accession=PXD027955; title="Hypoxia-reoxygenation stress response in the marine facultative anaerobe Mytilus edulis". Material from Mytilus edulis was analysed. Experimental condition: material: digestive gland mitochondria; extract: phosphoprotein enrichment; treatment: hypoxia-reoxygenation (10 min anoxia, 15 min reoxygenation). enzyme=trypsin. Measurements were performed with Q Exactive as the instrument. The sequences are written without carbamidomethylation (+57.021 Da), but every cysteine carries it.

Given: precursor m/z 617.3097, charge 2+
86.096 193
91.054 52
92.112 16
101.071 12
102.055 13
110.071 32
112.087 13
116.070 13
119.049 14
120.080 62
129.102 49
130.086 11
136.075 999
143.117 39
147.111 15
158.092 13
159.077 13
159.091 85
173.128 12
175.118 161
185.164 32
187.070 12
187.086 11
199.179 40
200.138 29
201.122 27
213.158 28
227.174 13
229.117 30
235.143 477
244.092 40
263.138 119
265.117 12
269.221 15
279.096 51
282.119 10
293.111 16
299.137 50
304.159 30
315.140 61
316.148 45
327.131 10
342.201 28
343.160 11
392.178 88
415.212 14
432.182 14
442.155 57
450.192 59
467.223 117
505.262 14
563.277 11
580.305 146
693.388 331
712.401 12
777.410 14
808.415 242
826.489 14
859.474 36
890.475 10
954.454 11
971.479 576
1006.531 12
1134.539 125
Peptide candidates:
* VYYDLIYER 99%
Calculated monoisotopic mass: 1232.6077 Da; Bonds covered: 8 of 8; From protein: oxoglutarate dehydrogenase (succinyl-transferring) (MEDL_47223, A0A8S3TLU8); Protein positions: 660-668; Observed mass: 1232.605 Da; Residues the ladder does not order: none
Labelled peaks: [(175.118, "y1"), (304.159, "y2"), (467.223, "y3"), (580.305, "y4"), (693.388, "y5"), (808.415, "y6"), (971.479, "y7"), (1134.539, "y8"), (263.138, "b2"), (158.092, "y1-NH3"), (450.192, "y3-NH3"), (563.277, "y4-NH3"), (954.454, "y7-NH3"), (235.143, "a2"), (199.179, "internal-LI-CO"), (201.122, "internal-DL-CO"), (227.174, "internal-LI"), (229.117, "internal-DL"), (265.117, "internal-YE-CO"), (279.096, "internal-YD"), (293.111, "internal-YE"), (299.137, "internal-YY-CO"), (327.131, "internal-YY"), (342.201, "internal-DLI"), (392.178, "internal-YDL"), (442.155, "internal-YYD"), (505.262, "internal-YDLI"), (86.096, "Imm-L/I"), (102.055, "Imm-E"), (112.087, "Imm-R-NH3"), (136.075, "Imm-Y")]